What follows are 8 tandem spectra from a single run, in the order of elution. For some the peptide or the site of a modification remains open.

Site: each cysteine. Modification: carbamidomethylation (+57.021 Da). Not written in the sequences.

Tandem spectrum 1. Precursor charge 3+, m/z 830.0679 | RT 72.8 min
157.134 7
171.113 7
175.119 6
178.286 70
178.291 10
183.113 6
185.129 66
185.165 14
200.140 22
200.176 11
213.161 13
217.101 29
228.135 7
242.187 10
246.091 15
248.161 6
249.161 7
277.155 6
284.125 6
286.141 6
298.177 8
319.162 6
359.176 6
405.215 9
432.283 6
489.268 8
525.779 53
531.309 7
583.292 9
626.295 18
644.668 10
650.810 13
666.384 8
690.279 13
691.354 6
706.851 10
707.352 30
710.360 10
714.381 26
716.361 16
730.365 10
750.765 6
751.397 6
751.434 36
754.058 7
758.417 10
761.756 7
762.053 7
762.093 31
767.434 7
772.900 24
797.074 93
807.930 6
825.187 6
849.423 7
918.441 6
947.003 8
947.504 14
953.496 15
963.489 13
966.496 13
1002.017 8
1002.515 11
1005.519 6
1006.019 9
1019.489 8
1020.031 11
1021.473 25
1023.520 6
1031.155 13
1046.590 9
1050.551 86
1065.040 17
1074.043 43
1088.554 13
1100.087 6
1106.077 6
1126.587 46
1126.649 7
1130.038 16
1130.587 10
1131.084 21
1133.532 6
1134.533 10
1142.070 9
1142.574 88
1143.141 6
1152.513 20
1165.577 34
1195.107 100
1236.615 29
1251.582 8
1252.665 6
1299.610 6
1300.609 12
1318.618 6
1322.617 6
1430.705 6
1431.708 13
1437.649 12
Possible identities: {"IVMMSSVTGDMVADPGETAYALTK isolated at M+1": "very strong, 99%"}
Share of listed intensity explained: 23%
Fragment assignments:
- y2, 248.161
- y4, 432.283
- y5 2+, 298.177
- y6, 666.384
- y7, 767.434
- y9, 953.496
- y10, 1050.551
- y10 2+, 525.779
- y11, 1165.577
- y11 2+, 583.292
- y12, 1236.615
- b2, 213.161
- b8, 849.423
- b10, 1021.473
- b11, 1152.513
- b12, 1251.582
- b13, 1322.617
- b14, 1437.649
- b7-H2O, 730.365
- a2, 185.165
- int(ADP), 284.125
- int(VAD), 286.141

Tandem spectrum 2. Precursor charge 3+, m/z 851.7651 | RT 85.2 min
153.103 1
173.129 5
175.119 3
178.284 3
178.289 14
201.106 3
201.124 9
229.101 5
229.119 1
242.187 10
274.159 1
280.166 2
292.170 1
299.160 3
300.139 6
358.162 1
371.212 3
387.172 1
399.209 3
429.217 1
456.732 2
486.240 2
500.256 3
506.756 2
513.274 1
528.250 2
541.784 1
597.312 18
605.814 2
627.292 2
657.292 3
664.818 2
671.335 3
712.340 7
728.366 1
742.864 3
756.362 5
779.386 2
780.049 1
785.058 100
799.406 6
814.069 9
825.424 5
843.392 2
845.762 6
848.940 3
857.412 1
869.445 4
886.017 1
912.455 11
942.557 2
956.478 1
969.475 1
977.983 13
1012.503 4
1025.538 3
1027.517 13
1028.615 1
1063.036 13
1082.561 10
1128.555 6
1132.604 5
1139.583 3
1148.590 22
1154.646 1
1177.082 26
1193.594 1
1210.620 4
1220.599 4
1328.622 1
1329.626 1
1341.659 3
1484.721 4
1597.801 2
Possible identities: {"ISPMAVEEVIE[Methyl]MQGLSLDPTSHR": "strong, 90%"}
Share of listed intensity explained: 78%
Fragment assignments:
- y1, 175.119
- y3, 399.209
- y5, 597.312
- y5 2+, 299.160
- y6, 712.340
- y7, 825.424
- y8, 912.455
- y8 2+, 456.732
- y9, 1025.538
- y9 2+, 513.274
- y10, 1082.561
- y10 2+, 541.784
- y11, 1210.620
- y11 2+, 605.814
- y12, 1341.659
- y12 2+, 671.335
- y13, 1484.721
- y13 2+, 742.864
- y14, 1597.801
- y14 2+, 799.406
- y15 2+, 848.940
- y17 2+, 977.983
- y18 2+, 1027.517
- y19 2+, 1063.036
- y20 2+, 1128.555
- y21 2+, 1177.082
- y21 3+, 785.058
- y22 2+, 1220.599
- y22 3+, 814.069
- b2, 201.124
- b4, 429.217
- b5, 500.256
- b7, 728.366
- b8, 857.412
- b9, 956.478
- y11-NH3, 1193.594
- y17-NH3 2+, 969.475
- b3-H2O, 280.166
- a2, 173.129
- prec-H2O 3+, 845.762
- int(PM-CO), 201.106
- int(PM), 229.101
- int(VE), 229.119
- int(PMA), 300.139
- int(VEE), 358.162
- int(SPMA), 387.172
- int(PMAVE), 528.250
- int(PMAVEE), 657.292

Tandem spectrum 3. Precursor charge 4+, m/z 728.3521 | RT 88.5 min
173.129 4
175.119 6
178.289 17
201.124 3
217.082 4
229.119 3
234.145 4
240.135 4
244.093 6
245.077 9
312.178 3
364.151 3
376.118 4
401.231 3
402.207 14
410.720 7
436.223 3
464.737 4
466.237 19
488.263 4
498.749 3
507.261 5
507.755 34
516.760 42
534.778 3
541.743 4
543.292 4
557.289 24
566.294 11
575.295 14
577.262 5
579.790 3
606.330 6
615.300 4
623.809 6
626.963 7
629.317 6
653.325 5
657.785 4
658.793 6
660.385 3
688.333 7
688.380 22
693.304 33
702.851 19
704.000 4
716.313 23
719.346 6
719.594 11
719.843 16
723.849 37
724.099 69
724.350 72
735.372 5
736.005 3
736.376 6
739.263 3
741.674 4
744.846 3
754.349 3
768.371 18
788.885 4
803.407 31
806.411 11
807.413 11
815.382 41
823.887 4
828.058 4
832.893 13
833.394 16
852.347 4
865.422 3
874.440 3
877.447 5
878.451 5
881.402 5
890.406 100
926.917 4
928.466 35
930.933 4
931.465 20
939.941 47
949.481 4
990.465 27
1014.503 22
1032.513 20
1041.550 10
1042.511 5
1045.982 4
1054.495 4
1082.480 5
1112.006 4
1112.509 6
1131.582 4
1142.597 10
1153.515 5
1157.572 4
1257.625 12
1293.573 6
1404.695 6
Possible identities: {"RPFSSLDQTVDEMFDTLLVN[Ammonia-loss]GSYHR": "moderate, 70%", "other": "very weak, 30%"}
Fragment assignments:
- y1, 175.119
- y2, 312.178
- y6, 716.313
- y7, 815.382
- y8, 928.466
- y8 2+, 464.737
- y9, 1041.550
- y10, 1142.597
- y11, 1257.625
- y11 2+, 629.317
- y12, 1404.695
- y12 2+, 702.851
- y13 2+, 768.371
- y14 2+, 832.893
- y15 2+, 890.406
- y16 2+, 939.941
- y16 3+, 626.963
- y17 2+, 990.465
- y18 2+, 1054.495
- y19 2+, 1112.006
- y19 3+, 741.674
- b3, 401.231
- b4, 488.263
- b5, 575.295
- b6, 688.380
- b7, 803.407
- b7 2+, 402.207
- b8, 931.465
- b8 2+, 466.237
- b9, 1032.513
- b9 2+, 516.760
- b10, 1131.582
- b10 2+, 566.294
- b11 2+, 623.809
- b12 2+, 688.333
- y14-H2O 2+, 823.887
- y15-H2O 2+, 881.402
- y16-H2O 2+, 930.933
- y18-NH3 2+, 1045.982
- b5-H2O, 557.289
- b9-H2O, 1014.503
- b9-H2O 2+, 507.755
- b11-NH3 2+, 615.300
- b13-H2O 2+, 744.846
- b16-NH3 2+, 926.917
- a6, 660.385
- prec-H2O 4+, 723.849
- prec-NH3 4+, 724.099
- int(SL-CO), 173.129
- int(SL), 201.124
- int(DT), 217.082
- int(LD), 229.119
- int(DQ), 244.093
- int(DE), 245.077
- int(FDT), 364.151
- int(DEM), 376.118
- prec-NH3 4+ isotope, 724.350
- y14 2+ isotope, 833.394
- y19 2+ isotope, 1112.509

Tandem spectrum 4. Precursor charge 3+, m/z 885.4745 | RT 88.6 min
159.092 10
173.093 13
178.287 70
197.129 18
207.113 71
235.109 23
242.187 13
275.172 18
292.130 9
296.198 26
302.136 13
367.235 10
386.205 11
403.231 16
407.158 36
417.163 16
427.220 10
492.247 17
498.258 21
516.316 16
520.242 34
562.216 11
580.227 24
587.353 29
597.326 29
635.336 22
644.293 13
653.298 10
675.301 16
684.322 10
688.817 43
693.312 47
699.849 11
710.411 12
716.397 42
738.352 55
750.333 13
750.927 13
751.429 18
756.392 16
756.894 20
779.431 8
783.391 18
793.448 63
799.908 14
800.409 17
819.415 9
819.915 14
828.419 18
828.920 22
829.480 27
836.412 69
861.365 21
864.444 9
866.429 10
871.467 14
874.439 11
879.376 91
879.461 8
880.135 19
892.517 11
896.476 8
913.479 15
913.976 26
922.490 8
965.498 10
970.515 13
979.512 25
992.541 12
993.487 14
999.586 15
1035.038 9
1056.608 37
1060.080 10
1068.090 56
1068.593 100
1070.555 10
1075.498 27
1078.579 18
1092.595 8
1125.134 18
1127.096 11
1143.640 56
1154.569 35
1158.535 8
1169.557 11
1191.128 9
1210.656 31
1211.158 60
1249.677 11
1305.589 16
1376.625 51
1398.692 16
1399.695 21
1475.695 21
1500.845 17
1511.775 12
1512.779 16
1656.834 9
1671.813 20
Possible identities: unidentified

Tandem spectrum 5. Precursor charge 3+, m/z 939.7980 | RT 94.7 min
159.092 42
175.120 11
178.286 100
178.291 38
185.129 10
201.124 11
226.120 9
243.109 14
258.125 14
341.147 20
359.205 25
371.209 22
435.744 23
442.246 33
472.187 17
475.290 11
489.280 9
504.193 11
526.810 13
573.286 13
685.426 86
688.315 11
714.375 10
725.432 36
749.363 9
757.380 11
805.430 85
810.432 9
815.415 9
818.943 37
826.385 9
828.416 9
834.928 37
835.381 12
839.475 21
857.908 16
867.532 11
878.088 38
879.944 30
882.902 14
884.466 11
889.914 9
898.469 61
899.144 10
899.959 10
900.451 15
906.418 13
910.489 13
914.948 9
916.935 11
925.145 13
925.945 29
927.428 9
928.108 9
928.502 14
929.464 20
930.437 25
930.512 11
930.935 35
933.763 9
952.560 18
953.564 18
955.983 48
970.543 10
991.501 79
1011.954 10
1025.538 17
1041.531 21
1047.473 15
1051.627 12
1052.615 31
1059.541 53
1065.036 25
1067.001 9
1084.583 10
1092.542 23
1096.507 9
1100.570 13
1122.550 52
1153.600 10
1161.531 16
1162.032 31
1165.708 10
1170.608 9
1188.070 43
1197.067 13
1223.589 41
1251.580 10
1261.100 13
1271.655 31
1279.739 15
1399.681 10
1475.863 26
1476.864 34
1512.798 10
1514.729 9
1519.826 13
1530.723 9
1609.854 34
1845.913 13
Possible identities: {"LAWAMDFADWPQLTGALTAHMTNVR isolated at M+1": "very strong, 99%"}
Share of listed intensity explained: 36%
Fragment assignments:
- y1, 175.120
- y4, 489.280
- y6, 757.380
- y7, 828.416
- y8, 929.464
- y11, 1170.608
- y12, 1271.655
- y14, 1512.798
- y15, 1609.854
- y15 2+, 805.430
- y16 2+, 898.469
- y17 2+, 955.983
- y18 2+, 991.501
- y19 2+, 1065.036
- y20 2+, 1122.550
- y21 2+, 1188.070
- y22 2+, 1223.589
- y23 3+, 878.088
- b2, 185.129
- b3, 371.209
- b4, 442.246
- b5, 573.286
- b6, 688.315
- b7, 835.381
- b8, 906.418
- int(WAMD), 504.193
- Imm-W, 159.092

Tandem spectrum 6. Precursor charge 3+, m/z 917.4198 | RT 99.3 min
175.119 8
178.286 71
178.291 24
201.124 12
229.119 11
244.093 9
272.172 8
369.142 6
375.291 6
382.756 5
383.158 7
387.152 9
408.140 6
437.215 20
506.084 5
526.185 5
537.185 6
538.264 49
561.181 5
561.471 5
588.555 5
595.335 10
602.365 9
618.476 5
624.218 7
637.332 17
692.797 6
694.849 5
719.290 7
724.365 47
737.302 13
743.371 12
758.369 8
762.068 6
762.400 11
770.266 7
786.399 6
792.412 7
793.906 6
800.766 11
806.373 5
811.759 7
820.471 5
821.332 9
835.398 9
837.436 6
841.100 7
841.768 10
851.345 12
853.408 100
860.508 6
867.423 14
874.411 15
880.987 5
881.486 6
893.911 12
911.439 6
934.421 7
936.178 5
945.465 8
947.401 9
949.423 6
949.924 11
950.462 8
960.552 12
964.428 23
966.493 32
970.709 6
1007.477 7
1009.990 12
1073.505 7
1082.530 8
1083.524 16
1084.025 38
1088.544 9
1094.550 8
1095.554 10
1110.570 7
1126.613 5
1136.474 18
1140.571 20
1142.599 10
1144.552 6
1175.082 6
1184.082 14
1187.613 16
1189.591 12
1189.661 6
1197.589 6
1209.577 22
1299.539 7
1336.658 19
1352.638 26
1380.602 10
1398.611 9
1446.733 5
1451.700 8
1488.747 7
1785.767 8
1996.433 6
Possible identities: {"YEDESLNLGDYVE[Methyl]DQIESVTFDR": "strong, 90%"}
Share of listed intensity explained: 45%
Fragment assignments:
- y1, 175.119
- y3, 437.215
- y4, 538.264
- y5, 637.332
- y6, 724.365
- y7, 853.408
- y8, 966.493
- y9, 1094.550
- y10, 1209.577
- y11, 1352.638
- y12, 1451.700
- y15 2+, 893.911
- y16 2+, 950.462
- y17 2+, 1007.477
- b3, 408.140
- b4, 537.185
- b5, 624.218
- b6, 737.302
- b7, 851.345
- b8, 964.428
- b10, 1136.474
- b11, 1299.539
- b12, 1398.611
- y7-H2O, 835.398
- b6-H2O, 719.290
- b8-NH3, 947.401
- b12-H2O, 1380.602
- int(SL), 201.124
- int(DQ), 244.093
- int(E[Methyl]DQ-H2O), 369.142
- int(E[Methyl]DQ), 387.152
- y9 isotope, 1095.554

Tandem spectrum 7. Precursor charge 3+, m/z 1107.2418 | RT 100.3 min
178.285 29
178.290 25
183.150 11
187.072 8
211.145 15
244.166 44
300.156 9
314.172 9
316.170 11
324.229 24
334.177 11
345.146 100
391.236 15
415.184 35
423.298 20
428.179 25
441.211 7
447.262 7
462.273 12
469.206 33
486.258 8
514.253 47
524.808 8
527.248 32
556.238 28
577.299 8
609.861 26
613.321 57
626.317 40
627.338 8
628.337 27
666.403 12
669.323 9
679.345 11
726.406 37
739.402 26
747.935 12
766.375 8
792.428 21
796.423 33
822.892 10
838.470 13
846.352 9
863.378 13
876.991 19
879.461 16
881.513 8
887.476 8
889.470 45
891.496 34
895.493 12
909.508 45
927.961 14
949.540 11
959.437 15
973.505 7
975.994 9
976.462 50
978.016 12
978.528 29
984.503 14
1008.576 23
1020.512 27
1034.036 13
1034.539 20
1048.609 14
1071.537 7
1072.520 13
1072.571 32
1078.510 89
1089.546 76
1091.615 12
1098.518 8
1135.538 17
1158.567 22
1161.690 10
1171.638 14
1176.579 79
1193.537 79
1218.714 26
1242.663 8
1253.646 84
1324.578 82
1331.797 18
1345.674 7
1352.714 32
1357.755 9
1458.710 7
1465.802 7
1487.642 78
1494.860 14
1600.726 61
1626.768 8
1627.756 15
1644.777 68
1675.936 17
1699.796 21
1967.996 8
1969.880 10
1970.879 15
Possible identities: {"ALMMSTNNILSPANGEPIIVPSQDVVLGLYY": "strong, 90%"}
Share of listed intensity explained: 35%
Fragment assignments:
- y2, 345.146
- y5, 628.337
- y11, 1253.646
- y12, 1352.714
- y13, 1465.802
- y15, 1675.936
- b3, 316.170
- b8, 863.378
- b9, 976.462
- b10, 1089.546
- b11, 1176.579
- b14, 1458.710
- b16, 1644.777
- b19, 1967.996
- b8-NH3, 846.352
- b9-NH3, 959.437
- b10-H2O, 1071.537
- b10-NH3, 1072.520
- b11-H2O, 1158.567
- b16-H2O, 1626.768
- b16-NH3, 1627.756
- int(DVV), 314.172
- int(PII), 324.229
- int(GLY), 334.177
- int(PIIV), 423.298
- int(PSQD), 428.179
- int(LGLY), 447.262
- int(PANGE), 469.206
- int(PSQDV), 527.248
- int(PSQDVV), 626.317

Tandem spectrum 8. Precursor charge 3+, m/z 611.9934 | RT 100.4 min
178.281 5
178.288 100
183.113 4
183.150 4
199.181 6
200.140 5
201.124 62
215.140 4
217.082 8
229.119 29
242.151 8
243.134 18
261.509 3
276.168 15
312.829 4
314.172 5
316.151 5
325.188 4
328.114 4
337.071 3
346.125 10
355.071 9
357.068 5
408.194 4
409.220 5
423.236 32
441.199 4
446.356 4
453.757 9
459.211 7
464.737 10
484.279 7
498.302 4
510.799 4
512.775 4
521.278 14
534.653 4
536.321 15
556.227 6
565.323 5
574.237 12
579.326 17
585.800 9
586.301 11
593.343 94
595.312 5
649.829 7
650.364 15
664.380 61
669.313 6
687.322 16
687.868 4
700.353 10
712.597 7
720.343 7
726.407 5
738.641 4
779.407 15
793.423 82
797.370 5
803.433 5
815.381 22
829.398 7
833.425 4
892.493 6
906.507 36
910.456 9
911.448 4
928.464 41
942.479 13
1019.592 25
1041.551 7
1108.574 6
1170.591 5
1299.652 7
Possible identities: {"DLSEELQILEAGLFSR[Methyl]": "strong, 90%"}
Share of listed intensity explained: 64%
Fragment assignments:
- y2, 276.168
- y3, 423.236
- y4, 536.321
- y5, 593.343
- y6, 664.380
- y7, 793.423
- y8, 906.507
- y8 2+, 453.757
- y9, 1019.592
- y14 2+, 803.433
- b2, 229.119
- b3, 316.151
- b5, 574.237
- b6, 687.322
- b7, 815.381
- b8, 928.464
- b9, 1041.551
- b10, 1170.591
- y10-H2O 2+, 565.323
- b5-H2O, 556.227
- b6-H2O, 669.313
- b7-H2O, 797.370
- b8-H2O, 910.456
- a2, 201.124
- int(EL-CO), 215.140
- int(SE), 217.082
- int(LQ), 242.151
- int(EL), 243.134
- int(LEA), 314.172
- int(SEE-H2O), 328.114
- int(SEE), 346.125
- int(LSEE), 459.211
- int(ELQI), 484.279

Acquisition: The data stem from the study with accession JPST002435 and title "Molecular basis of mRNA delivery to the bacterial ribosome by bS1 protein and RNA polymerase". The sample derives from Escherichia coli. Whole-cell cross-linking of E. coli, RpoB pull-down, digestion, peptide size-exclusion chromatography fractionation; LC-MS/MS on Orbitrap Fusion Lumos. The sample: fraction: peptide SEC fraction 7. For digestion, trypsin was used. Run on Orbitrap Fusion Lumos, fragmented with HCD.